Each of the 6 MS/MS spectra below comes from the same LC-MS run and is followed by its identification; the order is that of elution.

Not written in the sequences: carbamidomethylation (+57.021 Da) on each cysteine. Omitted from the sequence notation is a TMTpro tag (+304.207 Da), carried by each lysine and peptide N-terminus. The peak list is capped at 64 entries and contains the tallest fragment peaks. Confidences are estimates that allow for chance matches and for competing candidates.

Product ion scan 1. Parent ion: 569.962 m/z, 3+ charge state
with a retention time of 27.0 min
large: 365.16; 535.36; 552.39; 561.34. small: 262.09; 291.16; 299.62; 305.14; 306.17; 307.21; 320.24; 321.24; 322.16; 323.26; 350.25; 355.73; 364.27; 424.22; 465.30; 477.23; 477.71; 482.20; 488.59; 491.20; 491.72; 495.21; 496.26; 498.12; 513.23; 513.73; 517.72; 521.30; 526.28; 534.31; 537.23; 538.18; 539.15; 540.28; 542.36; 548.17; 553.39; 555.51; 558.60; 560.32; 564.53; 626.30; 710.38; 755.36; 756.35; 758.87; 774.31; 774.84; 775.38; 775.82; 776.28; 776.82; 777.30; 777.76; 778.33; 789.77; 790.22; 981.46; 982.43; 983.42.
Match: RHEPEAYGTTSR (0.90)
Elemental formula: C66[13C]7H115N21[15N]2O24; Matched intensity: 6%; Cleavages seen: 4 of 11; Source protein: Carbohydrate kinase, FGGY (KY5_7963, A0A291QMN3); Order taken from the database: R1-E3, P4-E5, A6-Y7, G8-T10, S11-R12
Ions assigned: y2 = 262.09; y5 = 521.30; y7 = 755.36; y9 = 981.46; y9++ = 491.20; b3++ = 364.27; b3-NH3 = 710.38

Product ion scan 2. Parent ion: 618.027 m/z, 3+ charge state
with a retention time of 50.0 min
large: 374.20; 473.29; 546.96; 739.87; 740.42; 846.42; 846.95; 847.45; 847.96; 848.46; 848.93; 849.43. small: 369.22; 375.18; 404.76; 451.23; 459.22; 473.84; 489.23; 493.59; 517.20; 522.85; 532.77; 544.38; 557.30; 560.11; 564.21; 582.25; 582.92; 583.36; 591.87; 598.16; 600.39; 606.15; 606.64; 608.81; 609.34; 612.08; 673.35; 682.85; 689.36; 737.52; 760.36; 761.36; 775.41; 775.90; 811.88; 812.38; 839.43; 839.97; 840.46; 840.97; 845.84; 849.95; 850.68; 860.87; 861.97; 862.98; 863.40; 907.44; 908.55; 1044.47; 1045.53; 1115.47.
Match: KAHFASLDAQR (0.99)
Elemental formula: C70[13C]14H136N20[15N]4O22; Matched intensity: 34%; Cleavages seen: 9 of 10; Order taken from the database: S6-L7
Ions assigned: y3 = 374.20; y4 = 489.23; y6 = 689.36; y7 = 760.36; y8 = 907.44; y9 = 1044.47; y9++ = 522.85; y10 = 1115.47; b1 = 737.52; b1++ = 369.22; b2++ = 404.76; b3++ = 473.29; b4++ = 546.96; b5++ = 582.25; b8++ = 739.87; b9++ = 775.41; b10++ = 839.43; y3 iso1 = 375.18; y7 iso1 = 761.36; y8 iso1 = 908.55; y9 iso1 = 1045.53

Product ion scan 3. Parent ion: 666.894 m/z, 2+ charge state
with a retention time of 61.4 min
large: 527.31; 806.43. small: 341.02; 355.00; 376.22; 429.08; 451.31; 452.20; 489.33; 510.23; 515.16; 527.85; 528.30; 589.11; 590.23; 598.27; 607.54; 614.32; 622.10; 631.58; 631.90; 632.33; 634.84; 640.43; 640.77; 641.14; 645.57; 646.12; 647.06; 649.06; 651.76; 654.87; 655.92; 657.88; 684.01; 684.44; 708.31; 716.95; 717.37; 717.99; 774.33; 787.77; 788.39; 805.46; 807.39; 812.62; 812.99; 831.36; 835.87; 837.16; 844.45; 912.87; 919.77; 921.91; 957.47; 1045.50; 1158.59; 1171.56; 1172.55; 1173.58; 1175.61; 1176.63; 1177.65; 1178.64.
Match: ALTTDPAALR (0.99)
Elemental formula: C52[13C]7H102N14[15N]2O18; Matched intensity: 57%; Cleavages seen: 3 of 9; Source protein: Xylose isomerase-like TIM barrel domain-containing protein (KY5_6938, A0A291QKC0); Order taken from the database: T3-D5, P6-R10
Ions assigned: y5 = 527.31; y8 = 844.45; y9 = 957.47; b1 = 376.22; b2 = 489.33; b5 = 806.43; prec-H2O++ = 657.88; b5 iso1 = 807.39

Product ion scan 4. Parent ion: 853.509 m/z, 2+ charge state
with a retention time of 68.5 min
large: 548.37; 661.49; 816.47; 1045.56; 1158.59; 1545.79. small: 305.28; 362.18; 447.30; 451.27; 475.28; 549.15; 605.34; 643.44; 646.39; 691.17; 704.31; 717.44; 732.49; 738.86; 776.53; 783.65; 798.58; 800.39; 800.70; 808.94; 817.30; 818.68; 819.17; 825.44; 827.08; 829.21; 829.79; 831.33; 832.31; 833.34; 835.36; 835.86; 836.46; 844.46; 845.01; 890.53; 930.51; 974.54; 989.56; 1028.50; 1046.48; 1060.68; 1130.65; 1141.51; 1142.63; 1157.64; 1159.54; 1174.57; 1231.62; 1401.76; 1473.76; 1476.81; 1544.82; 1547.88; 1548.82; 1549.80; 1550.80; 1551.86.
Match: GIGNAVNDLPK (0.99)
Elemental formula: C63[13C]14H130N16[15N]4O22; Matched intensity: 66%; Cleavages seen: 10 of 10; Source protein: Iron(III) dicitrate transport system, periplasmic iron-binding protein FecB (KY5_3421, A0A291Q9R6); Order taken from the database: none
Ions assigned: y1 = 451.27; y2 = 548.37; y3 = 661.49; y4 = 776.53; y5 = 890.53; y6 = 989.56; y7 = 1060.68; y8 = 1174.57; y9 = 1231.62; b1 = 362.18; b2 = 475.28; b4 = 646.39; b5 = 717.44; b6 = 816.47; b7 = 930.51; b8 = 1045.56; b9 = 1158.59; y3-H2O = 643.44; y8-NH3 = 1157.64; b6-H2O = 798.58; b8-NH3 = 1028.50; a2 = 447.30; a9 = 1130.65; prec-H2O++ = 844.46; b6 iso1 = 817.30; b8 iso1 = 1046.48; b9 iso1 = 1159.54

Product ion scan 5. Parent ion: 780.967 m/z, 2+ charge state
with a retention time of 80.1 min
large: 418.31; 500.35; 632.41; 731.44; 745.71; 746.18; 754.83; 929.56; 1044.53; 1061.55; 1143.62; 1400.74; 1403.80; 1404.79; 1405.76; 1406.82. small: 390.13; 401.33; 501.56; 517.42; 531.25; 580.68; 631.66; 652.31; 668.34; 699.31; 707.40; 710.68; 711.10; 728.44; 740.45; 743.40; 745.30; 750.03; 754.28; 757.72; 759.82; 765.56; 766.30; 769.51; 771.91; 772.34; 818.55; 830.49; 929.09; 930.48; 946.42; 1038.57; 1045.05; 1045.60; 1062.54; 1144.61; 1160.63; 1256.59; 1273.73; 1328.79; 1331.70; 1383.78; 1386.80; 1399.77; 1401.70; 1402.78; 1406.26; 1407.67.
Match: LVDVSQDVIIR (0.99)
Elemental formula: C63[13C]7H122N16[15N]2O21; Matched intensity: 48%; Cleavages seen: 10 of 10; Source protein: DNA-directed RNA polymerase subunit beta' (rpoC, A0ABY3WDV2); Order taken from the database: none
Ions assigned: y3 = 401.33; y4 = 500.35; y6 = 743.40; y7 = 830.49; y8 = 929.56; y9 = 1044.53; y10 = 1143.62; b1 = 418.31; b2 = 517.42; b3 = 632.41; b4 = 731.44; b5 = 818.55; b6 = 946.42; b7 = 1061.55; b8 = 1160.63; b9 = 1273.73; b10 = 1386.80; prec-H2O++ = 771.91; y8 iso1 = 930.48; b7 iso1 = 1062.54; y10 iso1 = 1144.61

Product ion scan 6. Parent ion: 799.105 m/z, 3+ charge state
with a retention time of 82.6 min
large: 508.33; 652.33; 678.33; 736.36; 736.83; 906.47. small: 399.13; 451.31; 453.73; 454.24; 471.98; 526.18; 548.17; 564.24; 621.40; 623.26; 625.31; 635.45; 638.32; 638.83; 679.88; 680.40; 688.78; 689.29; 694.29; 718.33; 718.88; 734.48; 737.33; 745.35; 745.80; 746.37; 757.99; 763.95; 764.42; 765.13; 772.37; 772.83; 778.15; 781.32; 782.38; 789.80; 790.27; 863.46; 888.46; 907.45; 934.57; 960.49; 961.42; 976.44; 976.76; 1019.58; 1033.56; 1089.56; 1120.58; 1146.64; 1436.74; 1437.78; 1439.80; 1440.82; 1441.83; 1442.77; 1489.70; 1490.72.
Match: LTPGDTAPAFTLPDADGK (0.90)
Elemental formula: C95[13C]14H173N21[15N]4O34; Matched intensity: 42%; Cleavages seen: 8 of 17; Source protein: thioredoxin-dependent peroxiredoxin (KY5_3035, A0A291Q9A3); Order taken from the database: L1-A7, P8-F10, P13-D14
Ions assigned: y1 = 451.31; y2 = 508.33; y3 = 623.26; y4 = 694.29; y6 = 906.47; y6++ = 453.73; y7 = 1019.58; y8 = 1120.58; y11++ = 718.88; b7 = 960.49; b10++ = 638.32; b11++ = 688.78; b12 = 1489.70; b12++ = 745.80; y6-H2O = 888.46; y9-H2O++ = 625.31; b11-H2O++ = 679.88; b12-H2O++ = 736.36; y6 iso1 = 907.45; b7 iso1 = 961.42; b12 iso1 = 1490.72

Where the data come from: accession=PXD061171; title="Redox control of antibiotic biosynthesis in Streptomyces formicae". Sampled organism(s): Streptomyces formicae. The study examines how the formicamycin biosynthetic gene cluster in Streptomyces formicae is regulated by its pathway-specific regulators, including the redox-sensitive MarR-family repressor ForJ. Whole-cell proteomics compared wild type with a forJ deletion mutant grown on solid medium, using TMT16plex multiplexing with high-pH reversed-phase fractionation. Sample conditions: material: whole-cell biomass; medium: SFM agar; time: 5 days growth. Proteins were digested with trypsin. Note that the data were acquired on Orbitrap Eclipse with CID fragmentation. Fragment masses are of low resolution, good to about 0.5 m/z.